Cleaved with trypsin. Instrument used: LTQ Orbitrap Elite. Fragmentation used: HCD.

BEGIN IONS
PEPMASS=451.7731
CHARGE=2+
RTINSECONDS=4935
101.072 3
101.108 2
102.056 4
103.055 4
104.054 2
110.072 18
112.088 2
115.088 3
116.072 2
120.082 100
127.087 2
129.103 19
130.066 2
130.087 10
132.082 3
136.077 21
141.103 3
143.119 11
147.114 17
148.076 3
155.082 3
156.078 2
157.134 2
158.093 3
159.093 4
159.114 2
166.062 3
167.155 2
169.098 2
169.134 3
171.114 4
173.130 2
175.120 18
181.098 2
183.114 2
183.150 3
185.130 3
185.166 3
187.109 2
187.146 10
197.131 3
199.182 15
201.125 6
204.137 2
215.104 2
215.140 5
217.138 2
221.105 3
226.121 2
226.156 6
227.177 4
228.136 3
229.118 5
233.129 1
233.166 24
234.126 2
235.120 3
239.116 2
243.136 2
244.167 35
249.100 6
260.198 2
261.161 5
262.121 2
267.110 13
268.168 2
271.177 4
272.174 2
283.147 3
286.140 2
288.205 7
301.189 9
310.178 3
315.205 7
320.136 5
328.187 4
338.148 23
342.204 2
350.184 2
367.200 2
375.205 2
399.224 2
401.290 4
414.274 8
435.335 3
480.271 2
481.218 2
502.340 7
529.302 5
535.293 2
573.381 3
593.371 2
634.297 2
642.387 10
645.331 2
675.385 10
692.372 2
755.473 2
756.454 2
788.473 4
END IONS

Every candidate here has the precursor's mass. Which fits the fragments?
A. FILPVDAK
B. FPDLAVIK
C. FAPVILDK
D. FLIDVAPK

Choice D (FLIDVAPK). In terms of matched b and y ions, the counts are 5 for A, 3 for B, 2 for C and 8 for D.

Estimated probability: 99%
Annotation: 147.114: y1 +K, 244.167: y2 +P, 315.205: y3 +A, 414.274: y4 +V, 529.302: y5 +D, 642.387: y6 +I, 755.473: y7 +L, 261.161: b2 +FL, 129.103: y1-H2O, 130.087: y1-NH3, 226.156: y2-H2O, 233.166: a2, 268.168: int VAP, 286.140: int DVA, 328.187: int IDV, 342.204: int LID, 399.224: int IDVA, 101.108: immonium K, 120.082: immonium F